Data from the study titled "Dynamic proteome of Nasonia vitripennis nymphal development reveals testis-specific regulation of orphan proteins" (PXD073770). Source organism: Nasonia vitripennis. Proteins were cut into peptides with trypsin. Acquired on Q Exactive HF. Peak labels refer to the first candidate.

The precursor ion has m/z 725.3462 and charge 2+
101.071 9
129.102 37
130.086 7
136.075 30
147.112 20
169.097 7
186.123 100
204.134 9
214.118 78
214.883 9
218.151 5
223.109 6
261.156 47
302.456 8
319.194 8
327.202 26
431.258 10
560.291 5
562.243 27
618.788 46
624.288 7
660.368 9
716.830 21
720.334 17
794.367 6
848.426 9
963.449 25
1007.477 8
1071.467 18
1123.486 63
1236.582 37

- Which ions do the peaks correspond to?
  m/z 147.112: y1
m/z 204.134: y2
m/z 261.156: y3
m/z 431.258: y5
m/z 720.334: y7
m/z 848.426: y8
m/z 963.449: y9
m/z 1123.486: y10
m/z 562.243: y10^2+
m/z 1236.582: y11
m/z 618.788: y11^2+
m/z 214.118: b2
m/z 327.202: b3
m/z 129.102: y1-H2O
m/z 130.086: y1-NH3
m/z 186.123: a2
m/z 716.830: p-NH3^2+

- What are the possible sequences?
  NVIC[Carbamidomethyl]DKC[Carbamidomethyl]EGIGGK 99%

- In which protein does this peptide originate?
  Uncharacterized protein (A0A7M7T8T3), residues 133 to 145.

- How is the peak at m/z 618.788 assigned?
  The peak at m/z 618.788 is the ion y11^2+, which here means the last 11 residues (ICDKCEGIGGK), charge 2+.

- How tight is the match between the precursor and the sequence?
  Taking 725.3449 as the calculated m/z, the error equals +1.8 ppm.